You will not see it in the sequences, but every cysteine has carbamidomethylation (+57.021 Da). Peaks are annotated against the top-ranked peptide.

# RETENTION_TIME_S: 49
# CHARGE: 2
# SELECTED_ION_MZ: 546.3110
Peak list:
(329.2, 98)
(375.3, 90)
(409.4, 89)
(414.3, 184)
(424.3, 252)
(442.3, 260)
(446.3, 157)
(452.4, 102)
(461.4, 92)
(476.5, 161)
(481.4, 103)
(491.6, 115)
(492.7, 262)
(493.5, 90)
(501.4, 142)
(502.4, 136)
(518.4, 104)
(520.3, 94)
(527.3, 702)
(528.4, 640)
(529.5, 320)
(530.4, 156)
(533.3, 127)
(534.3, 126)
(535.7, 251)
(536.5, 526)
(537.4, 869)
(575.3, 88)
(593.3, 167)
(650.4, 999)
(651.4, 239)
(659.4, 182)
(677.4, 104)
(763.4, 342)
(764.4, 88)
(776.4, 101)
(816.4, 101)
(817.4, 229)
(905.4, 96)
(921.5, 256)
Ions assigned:
375.3,y3
446.3,y4
593.3,y5
650.4,y6
763.4,y7
921.5,y9
461.4,y9²⁺
329.2,b4
442.3,b5
575.3,y5-H2O
424.3,b5-H2O
481.4,b6-H2O
414.3,a5
537.4,parent-H2O²⁺
651.4,y6 isotope
764.4,y7 isotope
Putative peptide: VAGTIGFATVR [0.99]
Theoretical neutral mass: 1090.6135 Da
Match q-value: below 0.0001
Residues whose order the peaks leave open: V1-A2, G3-T4, T9-R11

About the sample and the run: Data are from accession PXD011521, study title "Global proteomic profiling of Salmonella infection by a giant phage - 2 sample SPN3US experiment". Digested with trypsin. Data acquired on LTQ Orbitrap Velos. Fragment tolerance: 0.5 m/z.